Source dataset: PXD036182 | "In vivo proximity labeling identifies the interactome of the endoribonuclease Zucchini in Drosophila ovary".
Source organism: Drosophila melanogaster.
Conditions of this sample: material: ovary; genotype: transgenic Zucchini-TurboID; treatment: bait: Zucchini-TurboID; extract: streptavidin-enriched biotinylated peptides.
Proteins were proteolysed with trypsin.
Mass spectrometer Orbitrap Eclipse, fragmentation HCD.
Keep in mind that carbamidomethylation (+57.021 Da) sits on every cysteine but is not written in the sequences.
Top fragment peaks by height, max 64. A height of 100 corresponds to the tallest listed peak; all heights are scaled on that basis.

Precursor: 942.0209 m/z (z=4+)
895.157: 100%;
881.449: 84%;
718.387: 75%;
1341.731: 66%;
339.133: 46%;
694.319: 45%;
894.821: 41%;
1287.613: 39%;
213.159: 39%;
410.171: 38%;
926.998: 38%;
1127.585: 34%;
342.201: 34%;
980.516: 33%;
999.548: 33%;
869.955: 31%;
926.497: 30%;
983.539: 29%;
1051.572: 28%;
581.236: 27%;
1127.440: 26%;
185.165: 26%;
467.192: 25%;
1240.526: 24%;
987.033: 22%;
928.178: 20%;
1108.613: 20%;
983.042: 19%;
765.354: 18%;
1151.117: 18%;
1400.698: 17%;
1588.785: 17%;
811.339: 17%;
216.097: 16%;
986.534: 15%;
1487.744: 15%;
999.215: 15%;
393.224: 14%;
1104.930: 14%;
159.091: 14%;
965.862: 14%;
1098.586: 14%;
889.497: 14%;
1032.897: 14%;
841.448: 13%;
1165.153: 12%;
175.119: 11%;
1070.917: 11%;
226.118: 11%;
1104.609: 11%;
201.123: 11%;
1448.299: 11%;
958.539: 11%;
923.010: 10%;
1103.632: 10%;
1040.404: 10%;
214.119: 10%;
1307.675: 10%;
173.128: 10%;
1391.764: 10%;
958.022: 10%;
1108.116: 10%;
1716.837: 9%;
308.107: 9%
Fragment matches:
mz,ion
175.12,y1
841.45,y17++
869.96,y18++
926.50,y19++
983.04,y20++
1051.57,y21++
1108.12,y22++
1341.73,y26++
894.82,y26+++
1448.30,y28++
965.86,y28+++
213.16,b2
342.20,b3
185.17,a2
226.12,internal GPA
718.39,internal PQEIIH
895.16,y26+++ isotope
927.00,y19++ isotope
983.54,y20++ isotope
1108.61,y22++ isotope
Call: LVELTNTVNVPQEIIHLIGSGPAAHVAGVAGRQFTR, 0.90
Modifications: none
Elemental formula: C167H274N50O49
Calculated mass: 3764.0486 Da
Error: +1.6 ppm
Matched intensity: 42%
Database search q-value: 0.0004
Order not shown by the fragments: L1-V2, L4-V8, N9-V10, P11-I14, S20-T35